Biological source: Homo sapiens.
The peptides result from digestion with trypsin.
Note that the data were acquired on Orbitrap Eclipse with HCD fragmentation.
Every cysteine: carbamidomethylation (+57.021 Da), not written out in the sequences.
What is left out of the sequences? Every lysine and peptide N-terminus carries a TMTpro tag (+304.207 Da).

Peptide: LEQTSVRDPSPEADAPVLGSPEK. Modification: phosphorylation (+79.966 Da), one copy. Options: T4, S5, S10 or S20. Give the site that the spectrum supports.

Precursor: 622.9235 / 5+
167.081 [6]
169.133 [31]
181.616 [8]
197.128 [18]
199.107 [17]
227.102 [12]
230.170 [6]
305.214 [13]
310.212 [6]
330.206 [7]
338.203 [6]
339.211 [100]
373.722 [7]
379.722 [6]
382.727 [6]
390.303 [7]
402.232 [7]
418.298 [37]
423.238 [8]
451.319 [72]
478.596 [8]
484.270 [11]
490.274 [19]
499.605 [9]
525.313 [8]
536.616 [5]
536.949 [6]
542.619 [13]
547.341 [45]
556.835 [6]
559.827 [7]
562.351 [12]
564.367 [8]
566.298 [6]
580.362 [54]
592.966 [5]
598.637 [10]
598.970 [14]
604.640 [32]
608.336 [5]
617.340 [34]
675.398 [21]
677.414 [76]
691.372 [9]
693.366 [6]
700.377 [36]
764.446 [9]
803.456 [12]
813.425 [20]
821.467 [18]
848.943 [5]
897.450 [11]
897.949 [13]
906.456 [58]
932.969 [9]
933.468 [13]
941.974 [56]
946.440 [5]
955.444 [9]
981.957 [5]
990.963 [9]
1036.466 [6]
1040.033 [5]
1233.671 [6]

Localization to S10 is in line with b7^2+ at 559.827, b8^2+ at 617.340 and b8 at 1233.671; localization to S5 is not. ion(s): b7^2+ at 559.827, b8^2+ at 617.340 and b8 at 1233.671 | fits: S10 | does not fit: T4. The observation of y5 at 821.467, b14^2+ at 955.444 and b15^2+ at 990.963 is consistent with S10 and inconsistent with S20. The site is S10, and the peptide is written LEQTSVRDPS(+79.97)PEADAPVLGSPEK.

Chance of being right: 95%
Marked peaks: 169.133 = internal-PV-28 | 197.128 = internal-PV | 199.107 = internal-PE-28 | 227.102 = internal-PE | 305.214 = intact tag | 310.212 = internal-PVL | 330.206 = y3-18^2+ | 339.211 = y3^2+ | 373.722 = y4-18^2+ | 382.727 = y4^2+ | 390.303 = a1 | 402.232 = y5-18^2+ | 418.298 = b1 | 451.319 = y1 | 547.341 = b2 | 556.835 = y8-18^2+ | 559.827 = b7^2+ | 562.351 = y2-18 | 580.362 = y2 | 608.336 = b8-18^2+ | 617.340 = b8^2+ | 675.398 = b3 | 677.414 = y3 | 700.377 = b10-98^2+ | 764.446 = y4 | 803.456 = y5-18 | 813.425 = b12-98^2+ | 821.467 = y5 | 848.943 = b13-98^2+ | 906.456 = b14-98^2+ | 941.974 = b15-98^2+ | 946.440 = b14-18^2+ | 955.444 = b14^2+ | 981.957 = b15-18^2+ | 990.963 = b15^2+ | 1040.033 = b17-98^2+ | 1233.671 = b8